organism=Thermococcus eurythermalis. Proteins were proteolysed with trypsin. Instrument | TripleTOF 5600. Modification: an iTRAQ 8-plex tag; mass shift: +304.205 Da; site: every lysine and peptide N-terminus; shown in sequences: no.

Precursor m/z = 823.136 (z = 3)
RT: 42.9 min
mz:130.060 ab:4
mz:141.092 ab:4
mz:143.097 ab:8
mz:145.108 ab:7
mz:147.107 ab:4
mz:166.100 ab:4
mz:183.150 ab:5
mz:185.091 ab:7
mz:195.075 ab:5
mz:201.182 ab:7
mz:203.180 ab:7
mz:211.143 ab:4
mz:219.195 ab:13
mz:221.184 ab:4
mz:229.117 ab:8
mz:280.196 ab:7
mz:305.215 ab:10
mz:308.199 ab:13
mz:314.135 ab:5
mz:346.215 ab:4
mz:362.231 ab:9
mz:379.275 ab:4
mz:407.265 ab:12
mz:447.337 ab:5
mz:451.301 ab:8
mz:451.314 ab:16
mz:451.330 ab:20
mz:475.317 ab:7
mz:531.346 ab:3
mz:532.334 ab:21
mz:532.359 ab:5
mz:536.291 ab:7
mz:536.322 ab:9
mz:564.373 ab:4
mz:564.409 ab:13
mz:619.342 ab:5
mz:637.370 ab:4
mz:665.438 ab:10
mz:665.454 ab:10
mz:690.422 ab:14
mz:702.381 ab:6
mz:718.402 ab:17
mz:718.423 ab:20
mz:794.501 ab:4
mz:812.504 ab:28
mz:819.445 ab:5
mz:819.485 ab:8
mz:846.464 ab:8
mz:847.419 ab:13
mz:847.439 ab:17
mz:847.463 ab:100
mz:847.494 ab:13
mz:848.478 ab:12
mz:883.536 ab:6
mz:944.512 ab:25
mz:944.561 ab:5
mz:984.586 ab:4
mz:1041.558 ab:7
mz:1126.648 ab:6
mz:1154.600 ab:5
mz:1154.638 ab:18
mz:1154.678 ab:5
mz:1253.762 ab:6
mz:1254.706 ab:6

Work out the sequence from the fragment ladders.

A neutral mass of 2466.386 Da follows from the precursor at m/z 823.136 with charge 3+.

y ions: C-terminus first, starting mass water plus a proton (19.018):
y1 451.314: +432.296 = K(+304.21)
y2 564.409: +113.095 = L/I
y3 665.454: +101.045 = T
y4 812.504: +147.050 = F
y5 883.536: +71.032 = A
y6 984.586: +101.050 = T
Mass difference, last y ion to MH+: 1482.81 = residues not identified by this step

The b ladder begins at 1.007 (a proton) and is read from the N-terminus:
b1 362.231: +361.224 = G with the terminal +304.21
b2 475.317: +113.086 = L/I
b3 532.334: +57.017 = G
b4 718.423: +186.089 = W
b5 847.463: +129.040 = E
b6 944.512: +97.049 = P
b7 1041.558: +97.046 = P
b8 1154.638: +113.080 = L/I

Given the precursor mass, the b ion at 1154.638 and the y ion at 984.586 break bonds that are 329.18 apart: residues not identified by this step

That gives GLGWEPPL[329.18 Da]TAFTLK; these steps do not settle the rest. L is written for L/I.

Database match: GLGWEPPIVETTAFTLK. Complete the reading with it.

VET weighs 329.159, for the gap of 329.18.
Calculated mass 2466.398 Da; observed 2466.386 Da.

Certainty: 99%
Assignments:
* 211.143 = internal PI
* 229.117 = internal VE
* 362.231 = b1
* 407.265 = internal PPIV
* 451.314 = y1
* 475.317 = b2
* 532.334 = b3
* 564.409 = y2
* 665.454 = y3
* 690.422 = a4
* 718.423 = b4
* 794.501 = y4-H2O
* 812.504 = y4
* 847.463 = b5
* 883.536 = y5
* 944.512 = b6
* 984.586 = y6
* 1041.558 = b7
* 1126.648 = a8
* 1154.638 = b8